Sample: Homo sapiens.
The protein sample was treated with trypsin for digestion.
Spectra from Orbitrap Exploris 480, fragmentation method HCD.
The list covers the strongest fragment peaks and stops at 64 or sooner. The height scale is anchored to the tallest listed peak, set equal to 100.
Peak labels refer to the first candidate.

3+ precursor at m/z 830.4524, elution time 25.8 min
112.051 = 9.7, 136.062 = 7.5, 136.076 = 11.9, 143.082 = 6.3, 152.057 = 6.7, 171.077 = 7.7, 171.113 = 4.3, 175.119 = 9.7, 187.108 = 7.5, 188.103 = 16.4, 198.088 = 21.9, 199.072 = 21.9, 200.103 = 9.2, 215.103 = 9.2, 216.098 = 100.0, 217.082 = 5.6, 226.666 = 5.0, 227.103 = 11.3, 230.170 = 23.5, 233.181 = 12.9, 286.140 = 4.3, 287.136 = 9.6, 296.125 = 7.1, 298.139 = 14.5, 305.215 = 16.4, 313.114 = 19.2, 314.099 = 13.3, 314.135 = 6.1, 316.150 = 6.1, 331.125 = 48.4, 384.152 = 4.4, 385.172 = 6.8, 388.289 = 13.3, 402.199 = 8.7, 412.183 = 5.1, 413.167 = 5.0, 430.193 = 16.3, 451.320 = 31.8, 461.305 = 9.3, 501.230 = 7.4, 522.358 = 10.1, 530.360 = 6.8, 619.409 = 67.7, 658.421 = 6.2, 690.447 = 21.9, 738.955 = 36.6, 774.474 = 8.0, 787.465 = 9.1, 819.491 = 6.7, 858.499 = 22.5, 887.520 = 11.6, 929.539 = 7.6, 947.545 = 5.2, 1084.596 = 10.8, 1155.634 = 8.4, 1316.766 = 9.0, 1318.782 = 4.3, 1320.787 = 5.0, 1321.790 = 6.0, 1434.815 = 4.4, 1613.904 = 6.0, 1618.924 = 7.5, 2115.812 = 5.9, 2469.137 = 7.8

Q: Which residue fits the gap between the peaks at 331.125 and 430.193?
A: A gap of 99.068 fits valine (V), residue mass 99.068.

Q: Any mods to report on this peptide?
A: Yes, namely a TMTpro tag on K12 and a TMTpro tag on K18.

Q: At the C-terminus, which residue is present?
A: Lysine, symbol K.

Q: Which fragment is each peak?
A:
451.320 y(1)
522.358 y(2)
619.409 y(3)
690.447 y(4)
819.491 y(5)
947.545 y(6)
738.955 y(8)^2
774.474 y(9)^2
887.520 y(11)^2
216.098 b(2)
331.125 b(3)
430.193 b(4)
501.230 b(5)
929.539 y(6)-H2O
198.088 b(2)-H2O
199.072 b(2)-NH3
313.114 b(3)-H2O
314.099 b(3)-NH3
412.183 b(4)-H2O
413.167 b(4)-NH3
188.103 a(2)
402.199 a(4)
171.113 int(VA)
187.108 int(DV-CO)
200.103 int(AQ)
215.103 int(DV)
217.082 int(TD)
227.103 int(PE)
286.140 int(DVA)
287.136 int(AQS)
296.125 int(SPE-H2O)
298.139 int(PEA)
314.135 int(SPE)
316.150 int(TDV)
385.172 int(SPEA)
530.360 int(PK(tmtpro))
658.421 int(PK(tmtpro)Q)
787.465 int(PK(tmtpro)QE)
858.499 int(PK(tmtpro)QEA)
305.215 whole tag

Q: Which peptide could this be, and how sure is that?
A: NTDVAQSPEAPK(tmtpro)QEAPAK(tmtpro) (prob. 0.99)

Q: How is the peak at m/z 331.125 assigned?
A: The peak at m/z 331.125 comes from b(3), that is, the first 3 residues (NTD), charge 1+.

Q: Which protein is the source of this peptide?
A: Ribosome-binding protein 1 (RRBP1, Q9P2E9), residues 609 to 626.

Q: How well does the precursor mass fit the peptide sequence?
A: m/z (calc) = 830.4546; error = -2.6 ppm.

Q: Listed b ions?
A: b2, b3, b4 and b5.